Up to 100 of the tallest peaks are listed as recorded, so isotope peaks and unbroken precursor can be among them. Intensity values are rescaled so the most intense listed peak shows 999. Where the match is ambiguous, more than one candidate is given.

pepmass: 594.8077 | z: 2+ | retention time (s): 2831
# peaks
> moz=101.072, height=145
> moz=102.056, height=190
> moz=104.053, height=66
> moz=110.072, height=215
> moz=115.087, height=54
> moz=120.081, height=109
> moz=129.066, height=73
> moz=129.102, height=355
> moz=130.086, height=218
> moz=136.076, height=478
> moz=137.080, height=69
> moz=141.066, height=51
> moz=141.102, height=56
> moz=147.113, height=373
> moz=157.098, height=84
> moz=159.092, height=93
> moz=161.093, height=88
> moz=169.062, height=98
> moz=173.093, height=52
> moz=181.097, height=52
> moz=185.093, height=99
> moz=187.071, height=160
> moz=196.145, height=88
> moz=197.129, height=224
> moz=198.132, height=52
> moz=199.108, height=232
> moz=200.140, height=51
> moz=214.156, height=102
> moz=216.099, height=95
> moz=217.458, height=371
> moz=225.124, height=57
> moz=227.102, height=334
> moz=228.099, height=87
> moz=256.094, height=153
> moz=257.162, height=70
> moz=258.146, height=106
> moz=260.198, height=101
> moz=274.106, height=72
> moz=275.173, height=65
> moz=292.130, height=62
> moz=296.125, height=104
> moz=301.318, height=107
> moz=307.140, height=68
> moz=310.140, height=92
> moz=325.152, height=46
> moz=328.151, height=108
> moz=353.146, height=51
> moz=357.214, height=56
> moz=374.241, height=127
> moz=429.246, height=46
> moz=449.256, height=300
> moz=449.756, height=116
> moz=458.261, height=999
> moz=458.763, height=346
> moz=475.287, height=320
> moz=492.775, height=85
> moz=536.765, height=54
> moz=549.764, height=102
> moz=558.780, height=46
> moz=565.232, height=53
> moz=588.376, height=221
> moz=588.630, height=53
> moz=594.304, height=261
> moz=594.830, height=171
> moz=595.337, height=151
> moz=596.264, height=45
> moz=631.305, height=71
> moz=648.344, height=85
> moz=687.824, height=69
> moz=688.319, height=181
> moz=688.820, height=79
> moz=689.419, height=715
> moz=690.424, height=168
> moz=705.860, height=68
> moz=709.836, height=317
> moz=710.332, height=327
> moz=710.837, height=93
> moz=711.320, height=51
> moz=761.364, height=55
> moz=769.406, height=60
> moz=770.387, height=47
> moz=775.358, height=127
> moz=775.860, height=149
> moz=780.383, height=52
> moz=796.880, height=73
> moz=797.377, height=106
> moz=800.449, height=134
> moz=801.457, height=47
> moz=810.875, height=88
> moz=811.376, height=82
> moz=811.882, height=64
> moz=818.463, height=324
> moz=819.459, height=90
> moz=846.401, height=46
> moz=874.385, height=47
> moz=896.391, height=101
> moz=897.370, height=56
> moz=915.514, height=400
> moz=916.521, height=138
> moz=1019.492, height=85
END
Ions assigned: y1 = 147.113, y2 = 260.198, y3 = 374.241, y4 = 475.287, y5 = 588.376, y6 = 689.419, y7 = 818.463, y8 = 915.514, y8^2 = 458.261, b2 = 187.071, b3 = 274.106, y1-18 = 129.102, y1-17 = 130.086, y3-17 = 357.214, y7-18 = 800.449, y8-18^2 = 449.256, y9-18^2 = 492.775, b2-18 = 169.062, b3-18 = 256.094, b4-18 = 353.146, a1 = 102.056, internal SP-28 = 157.098, internal SP = 185.093, internal PE-28 = 199.108, internal TN = 216.099, internal PE = 227.102, internal PET-18 = 310.140, internal PET = 328.151, y8-18^2 iso1 = 449.756, y8^2 iso1 = 458.763, y6 iso1 = 690.424, y7-18 iso1 = 801.457, y7 iso1 = 819.459, y8 iso1 = 916.521
Rank 1: EGSPETLTNLK
Estimated confidence: 99%
Modified residues: none; Molecular formula: C50H85N13O20; Calculated monoisotopic mass: 1187.6034 Da; Precursor error: -2.1 ppm; Share of listed intensity explained: 52%; Protein: Very-long-chain (3R)-3-hydroxyacyl-CoA dehydratase 3 (Hacd3, Q8K2C9); Position in protein: 136-146

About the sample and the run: Organism of origin: Mus musculus. Conditions of this sample: strain: C57BL/10J; extract: SDS lysate, MED FASP LysC and trypsin digest. The protease used was trypsin. The instrument in this experiment was Q Exactive HF; ions were fragmented by HCD.